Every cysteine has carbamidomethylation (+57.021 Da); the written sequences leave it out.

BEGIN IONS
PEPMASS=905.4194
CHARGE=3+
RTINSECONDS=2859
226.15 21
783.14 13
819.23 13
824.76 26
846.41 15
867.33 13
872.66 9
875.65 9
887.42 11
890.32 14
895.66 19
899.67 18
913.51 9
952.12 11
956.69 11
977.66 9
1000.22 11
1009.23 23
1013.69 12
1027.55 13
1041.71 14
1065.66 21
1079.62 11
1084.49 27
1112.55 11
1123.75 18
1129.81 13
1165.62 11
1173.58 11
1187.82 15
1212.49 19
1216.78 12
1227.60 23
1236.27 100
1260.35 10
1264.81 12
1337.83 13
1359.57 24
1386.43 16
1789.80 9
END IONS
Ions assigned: y7 (913.51), y8 (1027.55), y9 (1084.49), y10 (1212.49), y11 (1359.57), y15 (1789.80), y15++ (895.66), y16++ (952.12), y17++ (1009.23), y18++ (1065.66), y20++ (1187.82), y21++ (1236.27), y21+++ (824.76), y22+++ (867.33), b11 (1227.60), y17-H2O++ (1000.22), b2-H2O (226.15), a10 (1112.55), parent-H2O+++ (899.67)
Sequences that fit:
1) DKPEDININTSKFQGNETFRCNS [confident, 99%]
Precursor error: -1.4 ppm
Explained intensity: 61%
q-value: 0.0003
Organism: Pogona vitticeps
Neutral mass: 2713.236 Da
Residues the ladder does not order: E4-D5, N9-S11, E17-S23

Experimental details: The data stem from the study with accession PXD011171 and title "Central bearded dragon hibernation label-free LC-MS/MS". Species of origin: Pogona vitticeps. Peptides were produced with trypsin as the protease. Mass spectrometer used: Orbitrap Fusion Lumos. Fragments were measured at unit resolution, so match them within 0.5 m/z.